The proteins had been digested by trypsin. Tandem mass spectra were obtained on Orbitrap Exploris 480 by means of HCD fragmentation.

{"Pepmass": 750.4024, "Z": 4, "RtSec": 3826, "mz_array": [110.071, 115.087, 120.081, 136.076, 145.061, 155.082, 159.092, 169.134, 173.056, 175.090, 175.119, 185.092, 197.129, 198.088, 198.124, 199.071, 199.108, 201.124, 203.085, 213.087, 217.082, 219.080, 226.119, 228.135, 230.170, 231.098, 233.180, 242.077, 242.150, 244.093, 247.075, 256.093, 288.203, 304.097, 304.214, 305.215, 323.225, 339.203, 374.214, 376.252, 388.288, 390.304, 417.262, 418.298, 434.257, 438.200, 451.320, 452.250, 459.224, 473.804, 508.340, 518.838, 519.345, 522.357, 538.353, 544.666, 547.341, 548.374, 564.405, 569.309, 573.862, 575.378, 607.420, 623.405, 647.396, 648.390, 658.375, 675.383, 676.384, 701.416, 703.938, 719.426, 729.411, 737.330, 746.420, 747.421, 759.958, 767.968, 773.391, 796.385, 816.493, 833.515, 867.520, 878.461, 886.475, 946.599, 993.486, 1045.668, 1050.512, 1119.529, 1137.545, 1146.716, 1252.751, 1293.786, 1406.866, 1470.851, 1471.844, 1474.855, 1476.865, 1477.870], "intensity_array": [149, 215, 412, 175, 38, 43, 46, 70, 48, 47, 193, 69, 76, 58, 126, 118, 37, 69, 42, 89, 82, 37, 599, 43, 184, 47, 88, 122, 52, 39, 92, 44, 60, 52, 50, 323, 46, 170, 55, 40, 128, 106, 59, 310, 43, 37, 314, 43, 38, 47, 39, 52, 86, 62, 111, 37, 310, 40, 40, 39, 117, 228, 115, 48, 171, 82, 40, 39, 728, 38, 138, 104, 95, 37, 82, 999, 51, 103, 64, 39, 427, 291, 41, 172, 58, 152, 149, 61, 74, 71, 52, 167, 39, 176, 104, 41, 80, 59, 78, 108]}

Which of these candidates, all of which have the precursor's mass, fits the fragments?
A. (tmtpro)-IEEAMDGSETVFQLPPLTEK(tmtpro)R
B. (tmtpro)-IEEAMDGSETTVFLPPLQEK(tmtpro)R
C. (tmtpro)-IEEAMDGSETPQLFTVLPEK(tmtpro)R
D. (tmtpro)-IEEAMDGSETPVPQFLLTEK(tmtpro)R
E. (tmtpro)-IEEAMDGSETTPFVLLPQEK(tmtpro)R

(tmtpro)-IEEAMDGSETPQLFTVLPEK(tmtpro)R, labeled C. A count of matched b and y ions gives 13 for A, 13 for B, 25 for C, 14 for D and 13 for E.

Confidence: 99%
Fragment ions:
747.421,b4
676.384,b3
226.119,int(PQ)
816.493,y11²⁺
120.081,immonium F
305.215,tag ion
547.341,b2
418.298,b1
833.515,y4
175.119,y1
1293.786,y8
878.461,b5
647.396,y8²⁺
339.203,int(PQL)
1146.716,y7
946.599,y5
993.486,b6
703.938,y9²⁺
198.124,int(PQ-CO)
199.071,int(SE-H2O)
573.862,y7²⁺
607.420,y2
390.304,a1
719.426,a4
1406.866,y9
767.968,y10²⁺
729.411,b4-H2O
247.075,int(MD)
213.087,int(ET-H2O)
519.345,a2
217.082,int(SE)
648.390,a3
1050.512,b7
1119.529,b8-H2O
201.124,int(TV)
1045.668,y6
417.262,y4²⁺
304.097,int(MDG)
242.150,int(QL)
1137.545,b8
304.214,y2²⁺
173.056,int(DG)
473.804,y5²⁺
175.090,int(AM-CO)
231.098,int(ET)
203.085,int(AM)
658.375,b3-H2O
145.061,int(GS)
199.108,int(TP)
544.666,y11³⁺
219.080,int(MD-CO)